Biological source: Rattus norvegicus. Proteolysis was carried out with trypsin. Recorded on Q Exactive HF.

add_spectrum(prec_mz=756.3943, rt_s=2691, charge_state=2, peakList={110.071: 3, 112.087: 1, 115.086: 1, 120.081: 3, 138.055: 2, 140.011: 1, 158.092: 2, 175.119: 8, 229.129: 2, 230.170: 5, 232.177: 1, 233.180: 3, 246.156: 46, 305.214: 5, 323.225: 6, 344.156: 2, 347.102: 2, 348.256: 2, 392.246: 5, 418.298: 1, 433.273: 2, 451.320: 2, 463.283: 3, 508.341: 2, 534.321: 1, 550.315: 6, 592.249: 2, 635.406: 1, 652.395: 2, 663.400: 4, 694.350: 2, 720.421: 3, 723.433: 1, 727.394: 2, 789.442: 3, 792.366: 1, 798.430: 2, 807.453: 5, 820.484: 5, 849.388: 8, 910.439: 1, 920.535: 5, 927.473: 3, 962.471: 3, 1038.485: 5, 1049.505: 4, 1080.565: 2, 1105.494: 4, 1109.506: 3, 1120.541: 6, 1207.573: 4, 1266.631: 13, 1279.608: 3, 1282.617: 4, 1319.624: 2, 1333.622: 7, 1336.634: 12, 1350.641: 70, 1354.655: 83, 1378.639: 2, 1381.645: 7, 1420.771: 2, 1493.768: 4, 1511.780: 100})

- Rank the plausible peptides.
  [+304.2071]-SASIGSLC[+57.0215]ADAR
Probability correct: 99%
Close rivals: none found

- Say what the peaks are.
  {"1511.780": "precursor+", "246.156": "y2+", "1266.631": "b10+", "175.119": "y1+", "849.388": "y8+", "550.315": "b3+", "1120.541": "y11+", "807.453": "b6+", "305.214": "cleaved tag", "920.535": "b7+", "392.246": "b1+", "1049.505": "y10+", "663.400": "b4+", "463.283": "b2+", "962.471": "y9+", "720.421": "b5+", "789.442": "b6-H2O+", "158.092": "y1-NH3+", "229.129": "y2-NH3+", "347.102": "internal C[+57.0215]AD", "1080.565": "b8+", "344.156": "y3-NH3+", "592.249": "y5+", "792.366": "y7+", "112.087": "imm. R-NH3", "635.406": "a4+"}

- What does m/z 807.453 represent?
  That's b6+ at m/z 807.453, in other words the first 6 residues (SASIGS), charge 1+.

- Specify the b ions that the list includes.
  b1, b2, b3, b4, b5, b6, b7, b8 and b10.

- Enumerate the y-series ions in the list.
  y1, y2, y5, y7, y8, y9, y10 and y11.

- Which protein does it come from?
  Myelin proteolipid protein (Plp1, P60203), residues 194 to 205; number of other genes with the same peptide: 2.